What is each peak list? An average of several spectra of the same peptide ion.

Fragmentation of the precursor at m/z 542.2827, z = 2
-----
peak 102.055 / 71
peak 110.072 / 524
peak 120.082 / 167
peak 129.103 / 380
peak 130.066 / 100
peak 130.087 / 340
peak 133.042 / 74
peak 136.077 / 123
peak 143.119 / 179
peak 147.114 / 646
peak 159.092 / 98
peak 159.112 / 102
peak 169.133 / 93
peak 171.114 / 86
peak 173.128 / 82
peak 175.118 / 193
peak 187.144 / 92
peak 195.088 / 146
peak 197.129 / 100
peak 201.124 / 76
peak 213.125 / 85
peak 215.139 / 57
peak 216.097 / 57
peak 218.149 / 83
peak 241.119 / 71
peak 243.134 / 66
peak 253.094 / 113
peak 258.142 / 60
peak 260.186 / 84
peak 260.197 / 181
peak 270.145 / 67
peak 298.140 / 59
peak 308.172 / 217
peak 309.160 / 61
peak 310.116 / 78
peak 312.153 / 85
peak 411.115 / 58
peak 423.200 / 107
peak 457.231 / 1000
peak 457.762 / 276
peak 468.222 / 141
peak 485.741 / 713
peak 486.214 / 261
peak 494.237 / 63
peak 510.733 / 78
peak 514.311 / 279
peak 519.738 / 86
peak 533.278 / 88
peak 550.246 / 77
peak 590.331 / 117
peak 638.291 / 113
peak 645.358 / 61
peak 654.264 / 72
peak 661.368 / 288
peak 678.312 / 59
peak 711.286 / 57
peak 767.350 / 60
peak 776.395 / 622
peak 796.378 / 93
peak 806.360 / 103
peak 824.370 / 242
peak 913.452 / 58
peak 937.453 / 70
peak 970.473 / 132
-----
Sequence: IGHDAGSWLK (99%)
Molecular formula: C49H74N14O14; Share of listed intensity explained: 65%; Bond coverage: 8 of 9; Source protein: Desmoglein-4 (DSG4, Q86SJ6); Location: 429-438; Species: Homo sapiens
Ions assigned: {"Imm-H": 110.072, "y1-H2O": 129.103, "y1-NH3": 130.087, "a2": 143.119, "y1": 147.114, "Imm-W": 159.092, "b2": 171.114, "GH internal": 195.088, "AGS internal": 216.097, "HD internal": 253.094, "y2": 260.197, "b3": 308.172, "GHD internal": 310.116, "b4": 423.200, "y8++": 457.231, "y9++": 485.741, "b5": 494.237, "parent-H2O++": 533.278, "y5": 590.331, "b7": 638.291, "y6": 661.368, "y7": 776.395, "a8": 796.378, "b8-H2O": 806.360, "b8": 824.370, "y8": 913.452, "b9": 937.453, "y9": 970.473}

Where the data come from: The sample material stems from Homo sapiens. MS2 fragmentation method: HCD.